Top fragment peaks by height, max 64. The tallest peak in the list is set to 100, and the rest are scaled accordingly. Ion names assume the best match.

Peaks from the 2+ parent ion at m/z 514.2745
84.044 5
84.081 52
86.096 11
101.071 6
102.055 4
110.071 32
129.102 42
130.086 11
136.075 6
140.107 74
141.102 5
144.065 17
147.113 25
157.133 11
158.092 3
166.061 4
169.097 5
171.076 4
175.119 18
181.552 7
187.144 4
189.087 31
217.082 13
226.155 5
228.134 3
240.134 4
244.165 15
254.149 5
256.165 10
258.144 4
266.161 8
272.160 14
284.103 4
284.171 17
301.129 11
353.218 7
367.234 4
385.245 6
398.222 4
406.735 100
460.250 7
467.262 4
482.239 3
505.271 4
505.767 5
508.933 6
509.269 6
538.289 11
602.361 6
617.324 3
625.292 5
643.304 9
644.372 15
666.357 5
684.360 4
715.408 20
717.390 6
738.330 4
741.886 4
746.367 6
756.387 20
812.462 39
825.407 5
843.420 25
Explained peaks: 84.044 immonium E-H2O | 84.081 immonium K-NH3 | 86.096 immonium L/I | 102.055 immonium E | 110.071 immonium H | 129.102 y1-H2O | 130.086 y1-NH3 | 147.113 y1 | 157.133 a1 | 244.165 a2 | 254.149 b2-H2O | 266.161 y2-H2O | 272.160 b2 | 284.171 y2 | 367.234 b3-H2O | 385.245 b3 | 505.271 prec-H2O 2+ | 625.292 y5-H2O | 643.304 y5 | 756.387 y6 | 825.407 y7-H2O | 843.420 y7
Assignment: K(+56.03)SLETEHK
Confidence: 90%
Next best: none close
Chemical formula: C44H74N12O16
Mass error: -0.1 ppm
Bond coverage: 5 of 7
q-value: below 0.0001
Species: Homo sapiens
Precursor neutral mass: 1026.534 Da
Order not fixed by the main ion series: E4-E6

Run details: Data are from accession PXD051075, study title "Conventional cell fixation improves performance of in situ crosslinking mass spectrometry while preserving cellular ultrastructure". The study's record names Escherichia coli and Homo sapiens. Experimental condition: strain: A549; material: cells; treatment: 4% formaldehyde fixation; dose: 1 mM labeling reagent; time: 30 min labeling; medium: Ham's F-12K with 10% FBS. Proteins were digested with trypsin. The instrument in this experiment was Orbitrap Eclipse; ions were fragmented by HCD.